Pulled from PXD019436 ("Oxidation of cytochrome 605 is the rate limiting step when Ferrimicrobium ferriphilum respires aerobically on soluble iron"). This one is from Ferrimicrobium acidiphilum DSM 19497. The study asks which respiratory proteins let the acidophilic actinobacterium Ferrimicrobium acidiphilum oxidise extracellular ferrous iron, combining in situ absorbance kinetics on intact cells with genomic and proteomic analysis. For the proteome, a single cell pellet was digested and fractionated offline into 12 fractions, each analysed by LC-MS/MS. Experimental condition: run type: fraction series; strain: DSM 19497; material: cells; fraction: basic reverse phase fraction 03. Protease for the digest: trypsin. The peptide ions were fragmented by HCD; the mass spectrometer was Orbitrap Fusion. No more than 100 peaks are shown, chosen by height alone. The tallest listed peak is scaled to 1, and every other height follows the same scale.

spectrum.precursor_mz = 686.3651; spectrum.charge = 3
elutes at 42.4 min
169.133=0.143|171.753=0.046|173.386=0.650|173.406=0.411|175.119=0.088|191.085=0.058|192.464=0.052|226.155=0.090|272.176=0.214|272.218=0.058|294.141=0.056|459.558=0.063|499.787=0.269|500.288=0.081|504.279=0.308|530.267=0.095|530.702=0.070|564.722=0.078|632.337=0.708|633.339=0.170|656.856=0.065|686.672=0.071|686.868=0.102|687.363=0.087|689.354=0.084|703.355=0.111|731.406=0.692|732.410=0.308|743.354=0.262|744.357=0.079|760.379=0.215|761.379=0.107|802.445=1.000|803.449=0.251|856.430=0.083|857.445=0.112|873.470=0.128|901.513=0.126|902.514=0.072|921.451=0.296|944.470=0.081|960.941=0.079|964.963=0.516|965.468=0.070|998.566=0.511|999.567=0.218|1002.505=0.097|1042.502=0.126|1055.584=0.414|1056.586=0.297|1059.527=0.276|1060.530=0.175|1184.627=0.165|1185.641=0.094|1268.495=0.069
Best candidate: WIAFNAGLEGPVAVQTVER (firm)
Modified residues: none; Chemical formula: C94H145N25O27; Error: -0.3 ppm; Matched intensity: 69%; Bond coverage: 11 of 18; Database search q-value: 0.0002; Protein's organism: Ferrimicrobium acidiphilum; Stretches of unproven order: W1-A6, T16-E18
Explained peaks: y1 = 175.12, a2 = 272.18, y9++ = 499.79, y9++ M+1 = 500.29, y4 = 504.28, y5 = 632.34, y5 M+1 = 633.34, b6 = 703.36, y6 = 731.41, y6 M+1 = 732.41, b7-NH3 = 743.35, b7-NH3 M+1 = 744.36, b7 = 760.38, b7 M+1 = 761.38, y7 = 802.45, y7 M+1 = 803.45, b8-NH3 = 856.43, b8 = 873.47, y8 = 901.51, y8 M+1 = 902.51, y9 = 998.57, y9 M+1 = 999.57, b9 = 1002.51, b10-NH3 = 1042.50, y10 = 1055.58, y10 M+1 = 1056.59, b10 = 1059.53, b10 M+1 = 1060.53, y11 = 1184.63, y11 M+1 = 1185.64